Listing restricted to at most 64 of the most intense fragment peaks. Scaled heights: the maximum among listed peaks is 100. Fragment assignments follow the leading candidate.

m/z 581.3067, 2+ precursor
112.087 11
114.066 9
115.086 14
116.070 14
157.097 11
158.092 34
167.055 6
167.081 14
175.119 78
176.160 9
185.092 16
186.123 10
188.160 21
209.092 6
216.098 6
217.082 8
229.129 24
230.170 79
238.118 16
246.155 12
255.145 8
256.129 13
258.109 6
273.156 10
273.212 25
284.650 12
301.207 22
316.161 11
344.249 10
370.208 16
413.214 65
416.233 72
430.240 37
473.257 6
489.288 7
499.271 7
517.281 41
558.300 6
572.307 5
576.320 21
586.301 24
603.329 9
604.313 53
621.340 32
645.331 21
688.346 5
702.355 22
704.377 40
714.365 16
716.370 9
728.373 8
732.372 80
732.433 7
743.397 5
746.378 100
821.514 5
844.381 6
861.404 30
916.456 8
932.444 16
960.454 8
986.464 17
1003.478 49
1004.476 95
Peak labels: 175.119 (y1 +R), 246.155 (y2 +A), 430.240 (y4 +PS), 558.300 (y5 +Q), 645.331 (y6 +S), 746.378 (y7 +T), 861.404 (y8 +D), 301.207 (b1 +[+229.1629]-A), 416.233 (b2 +D), 517.281 (b3 +T), 604.313 (b4 +S), 732.372 (b5 +Q), 916.456 (b7 +PS), 158.092 (y1-NH3), 229.129 (y2-NH3), 316.161 (y3-NH3), 413.214 (y4-NH3), 728.373 (y7-H2O), 844.381 (y8-NH3), 499.271 (b3-H2O), 586.301 (b4-H2O), 714.365 (b5-H2O), 273.212 (a1), 489.288 (a3), 576.320 (a4), 704.377 (a5), 157.097 (PS-CO internal), 167.081 (PS-H2O internal), 185.092 (PS internal), 216.098 (SQ internal), 217.082 (DT internal), 238.118 (PSA-H2O internal), 256.129 (PSA internal), 112.087 (imm R-NH3), 230.170 (cleaved tag)
Sequence: [+229.1629]-ADTSQPSAR, 99%
Mods: a TMT 6/10/11-plex tag on the N-terminus | Formula: C44[13C]4H81N14[15N]O18 | Theoretical neutral mass: 1160.5989 Da | Precursor error: -0.0 ppm | Share of listed intensity explained: 70% | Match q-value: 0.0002 | Source protein: Histone-lysine N-methyltransferase EHMT2 (EHMT2, Q96KQ7) | Residues: 576-584 | Organism: Homo sapiens | Residues whose order the peaks leave open: P6-S7

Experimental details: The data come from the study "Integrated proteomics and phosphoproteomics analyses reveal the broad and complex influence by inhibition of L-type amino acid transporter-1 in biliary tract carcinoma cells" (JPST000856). The sample material stems from Homo sapiens. The sample: strain: KKU-100; material: biliary tract cancer cells; extract: whole proteome. Digestion of the proteins employed trypsin. The spectra were recorded on Q Exactive.